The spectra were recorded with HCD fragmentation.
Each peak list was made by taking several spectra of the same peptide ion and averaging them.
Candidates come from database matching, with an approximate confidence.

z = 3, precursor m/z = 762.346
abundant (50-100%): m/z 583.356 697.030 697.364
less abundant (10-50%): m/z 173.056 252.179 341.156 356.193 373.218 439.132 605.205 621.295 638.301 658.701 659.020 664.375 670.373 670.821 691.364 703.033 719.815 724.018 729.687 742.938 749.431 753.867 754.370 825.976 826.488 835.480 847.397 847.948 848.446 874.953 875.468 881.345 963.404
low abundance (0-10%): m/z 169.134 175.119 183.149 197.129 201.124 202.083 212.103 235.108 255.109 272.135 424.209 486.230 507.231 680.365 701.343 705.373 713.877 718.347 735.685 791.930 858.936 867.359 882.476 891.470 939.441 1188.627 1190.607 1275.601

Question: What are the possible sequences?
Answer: DRS(ph)PS(ph)PLRGNVVPS(ph)PLPTR
Est. probability: 99%
Runners-up: none found

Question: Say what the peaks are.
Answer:
175.119	y1
373.218	y3
583.356	y5
847.397	y7
424.209	y7 2+
791.930	y14 2+
272.135	b2
439.132	b3
719.815	b12 2+
356.193	y3-NH3
749.431	y7-H3PO4
742.938	y14-H3PO4 2+
874.953	y16-H3PO4 2+
255.109	b2-NH3
341.156	b3-H3PO4
605.205	b5-H3PO4
486.230	b8-H3PO4 2+
621.295	b11-H3PO4 2+
670.821	b12-H3PO4 2+
729.687	parent-H3PO4 3+
875.468	y16-H3PO4 2+ isotope

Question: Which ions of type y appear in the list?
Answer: y1, y3, y5, y7 and y14.

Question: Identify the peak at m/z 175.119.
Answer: At m/z 175.119 the ion is y1, which denotes the last residue (R), charge 1+.

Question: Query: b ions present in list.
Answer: b2, b3 and b12.